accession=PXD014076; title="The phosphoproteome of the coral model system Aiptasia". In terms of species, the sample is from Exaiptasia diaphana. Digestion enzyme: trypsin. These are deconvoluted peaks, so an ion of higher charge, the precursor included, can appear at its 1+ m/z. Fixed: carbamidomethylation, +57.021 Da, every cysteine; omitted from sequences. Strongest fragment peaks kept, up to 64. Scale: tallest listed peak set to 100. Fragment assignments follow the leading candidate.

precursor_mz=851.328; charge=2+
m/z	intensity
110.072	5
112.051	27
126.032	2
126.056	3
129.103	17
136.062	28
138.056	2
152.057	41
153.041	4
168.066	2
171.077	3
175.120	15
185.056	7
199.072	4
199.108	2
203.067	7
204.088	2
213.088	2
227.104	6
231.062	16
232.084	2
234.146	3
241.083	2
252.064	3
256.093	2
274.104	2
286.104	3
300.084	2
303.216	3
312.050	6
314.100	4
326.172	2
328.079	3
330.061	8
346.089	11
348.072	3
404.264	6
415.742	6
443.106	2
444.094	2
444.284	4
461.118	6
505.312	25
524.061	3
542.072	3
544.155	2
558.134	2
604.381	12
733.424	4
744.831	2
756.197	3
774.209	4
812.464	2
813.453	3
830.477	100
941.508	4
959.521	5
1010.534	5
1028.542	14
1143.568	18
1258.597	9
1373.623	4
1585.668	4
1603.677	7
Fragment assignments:
175.120 y1
199.108 internal-EP-28
203.067 a2
227.104 internal-EP
231.062 b2
303.216 y2
326.172 internal-PEV
328.079 b3-18
346.089 b3
404.264 y3
415.742 y7^2
443.106 b4-18
461.118 b4
505.312 y4
558.134 b5-18
604.381 y5
733.424 y6
744.831 y13-98^2
774.209 b7-98
812.464 y7-18
813.453 y7-17
830.477 y7
941.508 y8-18
959.521 y8
1028.542 y9-98
1143.568 y10-98
1258.597 y11-98
1373.623 y12-98
Proposed sequence: DDDDDS(+79.97)EPEVTTKR (confidence 0.99)
Modified residues: phosphorylation on S6
Formula: C63H101N18O35P
Bonds covered: 11 of 13
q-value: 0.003
From protein: Uncharacterized protein (A0A913WWE5)
Position in protein: 2801-2814
Order not fixed by the main ion series: D5-S6